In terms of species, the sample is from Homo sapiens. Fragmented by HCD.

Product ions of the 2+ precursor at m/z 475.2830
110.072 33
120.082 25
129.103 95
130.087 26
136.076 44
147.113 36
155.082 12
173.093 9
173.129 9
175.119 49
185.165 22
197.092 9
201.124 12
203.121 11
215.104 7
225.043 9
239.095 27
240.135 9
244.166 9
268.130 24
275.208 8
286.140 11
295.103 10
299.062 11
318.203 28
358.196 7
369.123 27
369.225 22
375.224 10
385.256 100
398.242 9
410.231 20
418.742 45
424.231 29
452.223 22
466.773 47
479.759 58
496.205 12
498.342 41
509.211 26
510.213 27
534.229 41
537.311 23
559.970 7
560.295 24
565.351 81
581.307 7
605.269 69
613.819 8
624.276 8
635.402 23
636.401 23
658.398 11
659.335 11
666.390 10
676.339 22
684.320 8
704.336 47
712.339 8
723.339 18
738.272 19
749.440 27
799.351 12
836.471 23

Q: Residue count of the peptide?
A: 8 residues long.

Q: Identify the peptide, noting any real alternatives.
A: LSNHIPLR, 99%

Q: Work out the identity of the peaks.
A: {"175.12": "y1 +R", "385.26": "y3 +PL", "498.34": "y4 +I", "635.40": "y5 +H", "318.20": "y5²⁺", "749.44": "y6 +N", "375.22": "y6²⁺", "836.47": "y7 +S", "418.74": "y7²⁺", "201.12": "b2 +LS", "452.22": "b4 +NH", "410.23": "y7-NH3²⁺", "173.13": "a2", "424.23": "a4", "466.77": "prec-NH3²⁺", "110.07": "imm(H)"}

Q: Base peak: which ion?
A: m/z 385.256 corresponds to y3, i.e. the last 3 residues (PLR), charge 1+.

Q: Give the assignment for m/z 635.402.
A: It is y5 at m/z 635.402: the last 5 residues (HIPLR), charge 1+.

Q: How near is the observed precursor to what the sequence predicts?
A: The theoretical m/z is 475.2825, which gives an error of +1.0 ppm.

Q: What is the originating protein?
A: UDP-glucose:glycoprotein glucosyltransferase 1 (UGGT1, Q9NYU2), residues 521 to 528.